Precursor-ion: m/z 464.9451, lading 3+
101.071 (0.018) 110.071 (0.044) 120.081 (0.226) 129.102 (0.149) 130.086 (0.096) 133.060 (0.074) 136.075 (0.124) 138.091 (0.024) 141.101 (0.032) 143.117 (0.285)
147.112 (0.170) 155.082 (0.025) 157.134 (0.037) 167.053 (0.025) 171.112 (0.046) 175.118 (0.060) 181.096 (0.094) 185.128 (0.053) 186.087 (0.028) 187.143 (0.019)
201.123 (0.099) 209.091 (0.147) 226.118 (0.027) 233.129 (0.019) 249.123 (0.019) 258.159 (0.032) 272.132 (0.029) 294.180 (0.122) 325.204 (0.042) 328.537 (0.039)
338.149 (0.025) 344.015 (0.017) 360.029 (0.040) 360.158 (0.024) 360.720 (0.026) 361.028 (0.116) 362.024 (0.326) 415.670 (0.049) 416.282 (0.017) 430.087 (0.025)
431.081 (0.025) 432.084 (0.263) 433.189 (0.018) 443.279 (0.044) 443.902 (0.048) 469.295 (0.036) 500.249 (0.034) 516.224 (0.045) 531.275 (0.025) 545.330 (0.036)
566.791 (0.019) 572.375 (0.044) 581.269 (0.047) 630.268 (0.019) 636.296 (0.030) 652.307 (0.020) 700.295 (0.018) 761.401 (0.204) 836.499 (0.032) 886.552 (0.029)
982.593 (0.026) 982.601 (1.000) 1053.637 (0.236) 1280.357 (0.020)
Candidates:
- EPIAPGAK(+57.02)GVIGVK - 40%
Assigned peaks:
101.071 (0.018)[unassigned] 110.071 (0.044)[unassigned] 120.081 (0.226)[unassigned] 129.102 (0.149)[y1-18] 130.086 (0.096)[y1-17] 133.060 (0.074)[unassigned] 136.075 (0.124)[unassigned] 138.091 (0.024)[unassigned] 141.101 (0.032)[unassigned] 143.117 (0.285)[unassigned]
147.112 (0.170)[y1] 155.082 (0.025)[unassigned] 157.134 (0.037)[unassigned] 167.053 (0.025)[unassigned] 171.112 (0.046)[unassigned] 175.118 (0.060)[unassigned] 181.096 (0.094)[unassigned] 185.128 (0.053)[unassigned] 186.087 (0.028)[unassigned] 187.143 (0.019)[unassigned]
201.123 (0.099)[unassigned] 209.091 (0.147)[b2-18] 226.118 (0.027)[int(APG)] 233.129 (0.019)[unassigned] 249.123 (0.019)[unassigned] 258.159 (0.032)[unassigned] 272.132 (0.029)[unassigned] 294.180 (0.122)[unassigned] 325.204 (0.042)[unassigned] 328.537 (0.039)[unassigned]
338.149 (0.025)[unassigned] 344.015 (0.017)[unassigned] 360.029 (0.040)[unassigned] 360.158 (0.024)[unassigned] 360.720 (0.026)[unassigned] 361.028 (0.116)[unassigned] 362.024 (0.326)[unassigned] 415.670 (0.049)[unassigned] 416.282 (0.017)[y4] 430.087 (0.025)[unassigned]
431.081 (0.025)[unassigned] 432.084 (0.263)[unassigned] 433.189 (0.018)[unassigned] 443.279 (0.044)[y9^2] 443.902 (0.048)[unassigned] 469.295 (0.036)[unassigned] 500.249 (0.034)[unassigned] 516.224 (0.045)[unassigned] 531.275 (0.025)[unassigned] 545.330 (0.036)[unassigned]
566.791 (0.019)[unassigned] 572.375 (0.044)[y6] 581.269 (0.047)[unassigned] 630.268 (0.019)[unassigned] 636.296 (0.030)[unassigned] 652.307 (0.020)[unassigned] 700.295 (0.018)[unassigned] 761.401 (0.204)[unassigned] 836.499 (0.032)[unassigned] 886.552 (0.029)[unassigned]
982.593 (0.026)[unassigned] 982.601 (1.000)[y10] 1053.637 (0.236)[y11] 1280.357 (0.020)[unassigned]

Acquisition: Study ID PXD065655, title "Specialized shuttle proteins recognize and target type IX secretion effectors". The sample under study is from Flavobacterium johnsoniae. The sample: strain: CJ1827 (streptomycin-resistant derivative of ATCC 17061); material: cell lysate; medium: Casitone Yeast Extract (CYE); extract: anti-GFP co-immunoprecipitation after DSSO cross-linking. Digestion of the proteins employed trypsin. These spectra were measured on Q Exactive Plus. Fragment peaks have been charge-reduced to 1+ wherever their charge could be determined.